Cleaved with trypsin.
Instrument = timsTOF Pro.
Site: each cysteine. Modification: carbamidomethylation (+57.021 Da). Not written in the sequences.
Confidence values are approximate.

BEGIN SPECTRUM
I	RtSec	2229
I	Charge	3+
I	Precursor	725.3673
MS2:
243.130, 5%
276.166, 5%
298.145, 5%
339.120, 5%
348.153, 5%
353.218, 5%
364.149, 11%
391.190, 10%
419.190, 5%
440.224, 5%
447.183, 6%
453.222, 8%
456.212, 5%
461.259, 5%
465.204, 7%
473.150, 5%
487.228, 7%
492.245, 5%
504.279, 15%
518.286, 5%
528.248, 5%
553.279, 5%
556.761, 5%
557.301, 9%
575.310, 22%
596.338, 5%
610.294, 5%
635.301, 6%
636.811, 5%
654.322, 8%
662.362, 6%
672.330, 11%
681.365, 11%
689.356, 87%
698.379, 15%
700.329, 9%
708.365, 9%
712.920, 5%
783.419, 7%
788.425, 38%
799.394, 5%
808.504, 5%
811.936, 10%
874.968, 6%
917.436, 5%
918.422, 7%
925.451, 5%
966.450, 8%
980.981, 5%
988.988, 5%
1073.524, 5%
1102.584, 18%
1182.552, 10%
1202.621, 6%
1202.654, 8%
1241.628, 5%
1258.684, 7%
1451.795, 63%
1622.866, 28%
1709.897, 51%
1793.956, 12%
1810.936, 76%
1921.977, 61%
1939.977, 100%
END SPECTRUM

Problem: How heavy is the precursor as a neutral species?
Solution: 2173.080 Da, calculated as (m/z − 1.00728) × 3.

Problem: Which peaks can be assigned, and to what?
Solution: 391.190 y3 | 504.279 y4 | 575.310 y5 | 689.356 y6 | 788.425 y7 | 1102.584 y11 | 1258.684 y13 | 698.379 y14²⁺ | 783.419 y16²⁺ | 1622.866 y17 | 811.936 y17²⁺ | 1709.897 y18 | 1810.936 y19 | 1939.977 y20 | 364.149 b3 | 465.204 b4 | 487.228 b10²⁺ | 557.301 y5-H2O | 672.330 y6-NH3 | 1241.628 y13-NH3 | 1921.977 y20-H2O | 447.183 b4-H2O | 1182.552 b13-H2O | 635.301 b14-H2O²⁺

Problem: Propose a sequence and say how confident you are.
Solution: AYETSGGLHGVGASVVNALSER, probability 0.99

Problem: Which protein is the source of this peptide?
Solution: DNA topoisomerase 4 subunit B (parE, O54479), residues 158 to 179.

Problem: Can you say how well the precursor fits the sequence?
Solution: Compared with the calculated m/z (725.3661), the error amounts to +1.7 ppm.

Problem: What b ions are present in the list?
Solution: b3, b4 and b10.

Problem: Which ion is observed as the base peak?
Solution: At m/z 1939.977 the ion is y20, which denotes the last 20 residues (ETSGGLHGVGASVVNALSER), charge 1+.